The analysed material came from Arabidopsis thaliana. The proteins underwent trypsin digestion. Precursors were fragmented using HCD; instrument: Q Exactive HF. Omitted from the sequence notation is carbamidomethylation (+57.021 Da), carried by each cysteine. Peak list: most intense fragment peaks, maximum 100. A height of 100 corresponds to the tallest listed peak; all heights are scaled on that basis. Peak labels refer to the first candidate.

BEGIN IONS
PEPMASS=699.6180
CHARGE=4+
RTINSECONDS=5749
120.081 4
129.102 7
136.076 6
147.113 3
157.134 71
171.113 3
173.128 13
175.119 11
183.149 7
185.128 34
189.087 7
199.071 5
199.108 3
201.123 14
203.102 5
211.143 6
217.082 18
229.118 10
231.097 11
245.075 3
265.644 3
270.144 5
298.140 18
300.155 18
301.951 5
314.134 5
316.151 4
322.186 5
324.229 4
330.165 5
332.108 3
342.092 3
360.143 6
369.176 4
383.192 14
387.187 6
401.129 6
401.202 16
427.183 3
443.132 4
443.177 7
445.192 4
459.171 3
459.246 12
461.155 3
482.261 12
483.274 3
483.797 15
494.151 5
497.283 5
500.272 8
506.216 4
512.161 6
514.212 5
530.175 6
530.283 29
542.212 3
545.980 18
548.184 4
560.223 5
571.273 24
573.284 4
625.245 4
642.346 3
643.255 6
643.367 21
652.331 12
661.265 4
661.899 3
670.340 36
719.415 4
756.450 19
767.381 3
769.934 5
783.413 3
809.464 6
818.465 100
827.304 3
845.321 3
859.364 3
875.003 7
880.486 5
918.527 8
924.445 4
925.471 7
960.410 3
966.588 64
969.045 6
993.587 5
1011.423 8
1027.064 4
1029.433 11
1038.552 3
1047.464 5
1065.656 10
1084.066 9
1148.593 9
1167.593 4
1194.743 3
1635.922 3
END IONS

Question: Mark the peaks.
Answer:
| m/z | ion |
|---|---|
| 175.119 | y1 |
| 459.246 | y3 |
| 530.283 | y4 |
| 265.644 | y4(2+) |
| 643.367 | y5 |
| 322.186 | y5(2+) |
| 756.450 | y6 |
| 966.588 | y8 |
| 483.797 | y8(2+) |
| 1065.656 | y9 |
| 661.899 | y11(2+) |
| 719.415 | y12(2+) |
| 769.934 | y13(2+) |
| 1635.922 | y14 |
| 818.465 | y14(2+) |
| 545.980 | y14(3+) |
| 875.003 | y15(2+) |
| 918.527 | y16(2+) |
| 969.045 | y17(2+) |
| 1084.066 | y19(2+) |
| 1148.593 | y20(2+) |
| 185.128 | b2 |
| 300.155 | b3 |
| 401.202 | b4 |
| 500.272 | b5 |
| 859.364 | b8 |
| 960.410 | b9 |
| 809.464 | y14-H2O(2+) |
| 383.192 | b4-H2O |
| 482.261 | b5-H2O |
| 1029.433 | b10-H2O |
| 157.134 | a2 |
| 171.113 | int PT-CO |
| 173.128 | int TV-CO |
| 183.149 | int IP-CO |
| 189.087 | int TS |
| 199.071 | int DT-H2O |
| 199.108 | int PT |
| 201.123 | int TV |
| 211.143 | int IP |
| 217.082 | int DT |
| 229.118 | int LD |
| 245.075 | int ED |
| 298.140 | int DTV-H2O |
| 314.134 | int PTD |
| 316.151 | int DTV |
| 324.229 | int PIL |
| 330.165 | int LDT |
| 332.108 | int DDT |
| 443.177 | int PTDE |
| 445.192 | int DTVE |
| 459.171 | int VEDD |
| 571.273 | int PTDEK |
| 670.340 | int PTDEKV |
| 120.081 | imm. F |

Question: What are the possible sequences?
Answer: ALDTVEDDTSIPTDEKVPILIAFHR, almost certain

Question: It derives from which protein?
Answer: Squalene synthase 1 (SQS1, P53799), residues 75 to 99; it is shared, with other genes numbering 1.

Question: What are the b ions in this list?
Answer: b2, b3, b4, b5, b8 and b9.

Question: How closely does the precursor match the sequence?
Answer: Theoretical m/z 699.6170; mass error +1.4 ppm.

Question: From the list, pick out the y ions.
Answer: y1, y3, y4, y5, y6, y8, y9, y11, y12, y13, y14, y15, y16, y17, y19 and y20.